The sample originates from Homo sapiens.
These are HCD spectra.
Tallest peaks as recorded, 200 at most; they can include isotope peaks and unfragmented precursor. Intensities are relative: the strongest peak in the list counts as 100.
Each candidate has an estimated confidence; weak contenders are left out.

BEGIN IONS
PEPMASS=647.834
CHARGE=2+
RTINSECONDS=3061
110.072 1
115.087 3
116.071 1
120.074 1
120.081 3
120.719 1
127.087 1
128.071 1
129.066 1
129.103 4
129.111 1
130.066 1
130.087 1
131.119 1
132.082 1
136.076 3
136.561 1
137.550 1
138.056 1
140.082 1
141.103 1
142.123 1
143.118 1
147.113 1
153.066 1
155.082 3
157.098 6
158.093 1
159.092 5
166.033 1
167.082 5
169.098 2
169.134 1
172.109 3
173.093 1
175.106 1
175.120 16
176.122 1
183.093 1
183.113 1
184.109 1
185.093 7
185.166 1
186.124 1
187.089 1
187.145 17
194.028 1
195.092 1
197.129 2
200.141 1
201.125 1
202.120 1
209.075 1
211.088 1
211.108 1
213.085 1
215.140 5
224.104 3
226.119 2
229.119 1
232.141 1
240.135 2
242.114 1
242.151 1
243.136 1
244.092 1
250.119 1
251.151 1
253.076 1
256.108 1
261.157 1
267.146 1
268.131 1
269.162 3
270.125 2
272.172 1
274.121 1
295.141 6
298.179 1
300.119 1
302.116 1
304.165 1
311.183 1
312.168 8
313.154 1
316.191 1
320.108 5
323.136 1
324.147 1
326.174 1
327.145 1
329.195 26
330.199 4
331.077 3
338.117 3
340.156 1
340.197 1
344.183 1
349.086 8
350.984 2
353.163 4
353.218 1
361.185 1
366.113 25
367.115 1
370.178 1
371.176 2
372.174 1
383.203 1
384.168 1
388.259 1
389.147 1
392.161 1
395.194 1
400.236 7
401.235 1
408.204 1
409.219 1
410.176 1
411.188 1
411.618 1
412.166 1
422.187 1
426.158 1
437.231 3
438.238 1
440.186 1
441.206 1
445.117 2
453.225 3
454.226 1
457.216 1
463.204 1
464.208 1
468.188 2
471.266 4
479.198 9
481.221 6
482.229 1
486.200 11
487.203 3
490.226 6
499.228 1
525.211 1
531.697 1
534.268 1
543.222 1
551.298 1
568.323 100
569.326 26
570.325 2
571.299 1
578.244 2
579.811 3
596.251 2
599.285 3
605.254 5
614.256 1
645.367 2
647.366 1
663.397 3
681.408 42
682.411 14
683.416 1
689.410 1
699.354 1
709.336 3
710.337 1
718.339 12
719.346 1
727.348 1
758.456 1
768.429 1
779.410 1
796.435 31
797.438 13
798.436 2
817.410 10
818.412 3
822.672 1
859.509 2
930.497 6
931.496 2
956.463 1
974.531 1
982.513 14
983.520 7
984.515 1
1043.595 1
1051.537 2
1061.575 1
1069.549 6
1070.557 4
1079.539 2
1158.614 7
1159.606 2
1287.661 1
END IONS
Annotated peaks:
127.087 → int GP-CO
129.066 → b2
141.103 → int PA-CO
155.082 → int GP
157.098 → int PS-CO
158.093 → y1-NH3
159.092 → imm W
167.082 → int PS-H2O
169.098 → int PA
175.120 → y1
176.122 → y1 M+1
185.093 → int PS
201.125 → int DL-CO
224.104 → int GPS-H2O
226.119 → b3
229.119 → int DL
232.141 → y2
240.135 → int PAA
242.114 → int GPS
256.108 → int SW-H2O
274.121 → int SW
295.141 → b4-H2O
302.116 → int WD
311.183 → y3-H2O
312.168 → y3-NH3
313.154 → b4
326.174 → int DLP
329.195 → y3
330.199 → y3 M+1
353.163 → int PSW-H2O
353.218 → int LPAA
371.176 → int PSW
383.203 → y4-NH3
389.147 → int SWD
400.236 → y4
471.266 → y5
481.221 → b5-H2O
482.229 → b5-H2O M+1
486.200 → int PSWD
487.203 → int PSWD M+1
499.228 → b5
551.298 → y6-NH3
568.323 → y6
569.326 → y6 M+1
570.325 → y6 M+2
596.251 → b6-H2O
599.285 → int PSWDL
614.256 → b6
681.408 → y7
682.411 → y7 M+1
683.416 → y7 M+2
699.354 → a7
709.336 → b7-H2O
710.337 → b7-H2O M+1
727.348 → b7
779.410 → y8-NH3
796.435 → y8
797.438 → y8 M+1
798.436 → y8 M+2
982.513 → y9
983.520 → y9 M+1
1051.537 → y10-H2O
1069.549 → y10
1070.557 → y10 M+1
Call: AGPSWDLPAAPGR
Estimated probability: 99%
Chemical formula: C58H87N17O17
Theoretical neutral mass: 1293.6466 Da
Protein: Prosaposin receptor GPR37 (GPR37, O15354)
Taxon: Homo sapiens
Order taken from the database: A1-G2